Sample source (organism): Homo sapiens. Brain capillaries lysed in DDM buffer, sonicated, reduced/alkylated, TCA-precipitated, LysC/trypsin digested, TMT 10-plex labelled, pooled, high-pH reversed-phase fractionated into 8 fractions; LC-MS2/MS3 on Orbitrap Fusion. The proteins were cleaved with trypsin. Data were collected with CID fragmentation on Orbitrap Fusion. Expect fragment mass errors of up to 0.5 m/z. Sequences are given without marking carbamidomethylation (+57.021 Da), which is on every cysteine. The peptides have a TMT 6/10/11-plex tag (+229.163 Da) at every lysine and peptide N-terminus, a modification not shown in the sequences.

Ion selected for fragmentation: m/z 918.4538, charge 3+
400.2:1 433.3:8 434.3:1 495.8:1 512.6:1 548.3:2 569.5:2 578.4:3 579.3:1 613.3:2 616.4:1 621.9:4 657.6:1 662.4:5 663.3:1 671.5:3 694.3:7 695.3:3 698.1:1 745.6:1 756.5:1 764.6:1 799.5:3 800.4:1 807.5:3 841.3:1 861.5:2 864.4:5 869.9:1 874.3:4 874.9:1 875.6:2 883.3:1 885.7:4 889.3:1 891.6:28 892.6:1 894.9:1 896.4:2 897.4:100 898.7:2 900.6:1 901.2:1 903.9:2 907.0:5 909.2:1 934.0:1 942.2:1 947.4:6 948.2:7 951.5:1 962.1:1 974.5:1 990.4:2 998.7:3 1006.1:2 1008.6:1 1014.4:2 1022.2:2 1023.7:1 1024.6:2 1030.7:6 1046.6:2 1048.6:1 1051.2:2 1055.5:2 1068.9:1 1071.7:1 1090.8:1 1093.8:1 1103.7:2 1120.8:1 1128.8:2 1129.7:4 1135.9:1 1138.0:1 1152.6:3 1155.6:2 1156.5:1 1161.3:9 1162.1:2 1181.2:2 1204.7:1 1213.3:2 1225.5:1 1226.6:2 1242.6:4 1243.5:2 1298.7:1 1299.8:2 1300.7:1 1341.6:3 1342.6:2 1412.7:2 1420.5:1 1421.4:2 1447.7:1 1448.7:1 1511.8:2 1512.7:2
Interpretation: VSYDLGSGM[Oxidation]ASVVSNQNHNDGK
Confidence: 0.99
Mods: oxidation on M9; Molecular formula: C109[13C]8H187N31[15N]2O41S; Calculated mass: 2752.3492 Da; Explained intensity: 22%; Bonds covered: 8 of 21; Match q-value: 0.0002; Organism: Homo sapiens; Neutral mass: 2752.340 Da
Peak labels:
  1161.3 b20(2+)
  433.3 y2
  694.3 b4
  1030.7 y18(2+)
  864.4 b6
  662.4 y4
  621.9 y9(2+)
  1242.6 y9
  807.5 b5
  1341.6 y10
  695.3 b4 isotope
  671.5 y10(2+)
  799.5 y5
  1024.6 y7-NH3
  1243.5 y9 isotope
  896.4 y6-NH3
  1342.6 y10 isotope
  800.4 y5 isotope
  663.3 y4 isotope
  434.3 y2 isotope